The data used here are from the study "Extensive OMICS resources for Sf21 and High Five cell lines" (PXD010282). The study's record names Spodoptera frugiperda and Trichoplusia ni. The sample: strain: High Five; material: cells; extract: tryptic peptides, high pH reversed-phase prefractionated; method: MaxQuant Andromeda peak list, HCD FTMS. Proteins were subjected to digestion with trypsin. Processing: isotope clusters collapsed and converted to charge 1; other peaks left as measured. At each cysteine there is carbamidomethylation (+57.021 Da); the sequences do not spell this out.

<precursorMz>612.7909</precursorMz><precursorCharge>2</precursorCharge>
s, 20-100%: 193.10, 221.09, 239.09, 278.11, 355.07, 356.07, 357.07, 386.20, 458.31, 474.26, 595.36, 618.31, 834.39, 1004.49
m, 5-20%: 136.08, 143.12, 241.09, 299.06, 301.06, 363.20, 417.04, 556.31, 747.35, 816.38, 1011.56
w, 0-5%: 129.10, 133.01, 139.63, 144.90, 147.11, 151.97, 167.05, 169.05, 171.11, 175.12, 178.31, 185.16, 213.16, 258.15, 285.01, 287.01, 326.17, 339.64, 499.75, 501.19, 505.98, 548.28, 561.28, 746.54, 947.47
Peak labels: y1 147.11 | y4 474.26 | y5 561.28 | y6 618.31 | y7 747.35 | y8 834.39 | y9 947.47 | y10 1004.49 | b2 221.09 | b3 278.11 | y1-H2O 129.10 | y2-H2O 258.15 | y8-H2O 816.38 | a2 193.10 | int(GL-CO) 143.12 | int(GL) 171.11 | imm(Y) 136.08
Match: GYGLSEGSPTEK
Confidence: near certain
Modifications: none
Theoretical neutral mass: 1223.5670 Da
Error: +0.2 ppm
Explained intensity: 47%
Bonds covered: 8 of 11
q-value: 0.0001
Protein: Protein ABHD13 (LOC113498852, A0A7E5W2G8)
Protein positions: 143-154
Taxon: Trichoplusia ni
Measured neutral mass: 1223.567 Da
Residues the ladder does not order: G1-Y2, P9-E11